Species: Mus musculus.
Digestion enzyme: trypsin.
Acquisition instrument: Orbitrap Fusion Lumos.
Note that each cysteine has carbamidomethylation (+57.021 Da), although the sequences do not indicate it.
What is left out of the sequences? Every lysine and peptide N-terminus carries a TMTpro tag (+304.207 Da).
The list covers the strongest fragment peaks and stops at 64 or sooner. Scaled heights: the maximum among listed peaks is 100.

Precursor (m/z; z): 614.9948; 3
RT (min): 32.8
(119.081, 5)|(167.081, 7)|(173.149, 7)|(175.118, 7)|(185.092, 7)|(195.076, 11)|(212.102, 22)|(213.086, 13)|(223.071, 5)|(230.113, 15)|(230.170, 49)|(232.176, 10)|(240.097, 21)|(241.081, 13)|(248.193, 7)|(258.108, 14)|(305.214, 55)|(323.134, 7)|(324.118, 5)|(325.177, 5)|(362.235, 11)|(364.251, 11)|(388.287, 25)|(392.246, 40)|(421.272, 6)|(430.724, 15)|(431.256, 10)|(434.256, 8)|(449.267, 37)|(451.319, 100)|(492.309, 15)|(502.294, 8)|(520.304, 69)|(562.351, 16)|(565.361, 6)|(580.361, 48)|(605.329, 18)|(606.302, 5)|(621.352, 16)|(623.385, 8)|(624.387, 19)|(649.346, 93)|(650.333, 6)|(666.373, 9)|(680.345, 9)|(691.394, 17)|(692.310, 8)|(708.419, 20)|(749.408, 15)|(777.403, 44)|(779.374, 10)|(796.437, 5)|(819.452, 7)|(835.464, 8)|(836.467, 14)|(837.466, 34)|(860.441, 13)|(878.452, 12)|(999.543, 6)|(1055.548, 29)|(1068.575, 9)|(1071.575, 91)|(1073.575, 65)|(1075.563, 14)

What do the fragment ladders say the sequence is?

Taking the precursor at m/z 614.9948 with its charge of 3+, we get a neutral mass of 1841.963 Da.

In the y series, reading runs from the C-terminus and begins at water plus a proton (19.018):
y1 451.319: +432.301 = K(+304.21)
y2 580.361: +129.042 = E
y3 708.419: +128.058 = Q
y4 837.466: +129.047 = E
Step from the last y ion to MH+: 1005.50 = a gap (residues unknown)

b ions: N-terminus first, starting mass one proton (1.007):
b1 362.235: +361.228 = G with the terminal +304.21
b2 449.267: +87.032 = S
b3 520.304: +71.037 = A
b4 649.346: +129.042 = E
b5 777.403: +128.057 = Q
b6 878.452: +101.049 = T

Between the cleavages of b 878.452 and y 837.466, by the precursor mass: 128.06 = Q

Peptide matched to the spectrum: GSAEQTQEQEK, computed mass 1841.962 Da.

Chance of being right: 0.99
Assigned peaks: y_1 (451.319), y_2 (580.361), y_3 (708.419), y_4 (837.466), b_1 (362.235), b_2 (449.267), b_3 (520.304), b_4 (649.346), b_5 (777.403), b_6 (878.452), y_2-H2O (562.351), y_3-NH3 (691.394), y_4-H2O (819.452), b_2-H2O (431.256), b_3-H2O (502.294), b_6-H2O (860.441), a_2 (421.272), a_3 (492.309), a_4 (621.352), a_5 (749.408), QT-H2O internal (212.102), QT internal (230.113), EQ-H2O internal (240.097), EQ internal (258.108), intact tag (305.214)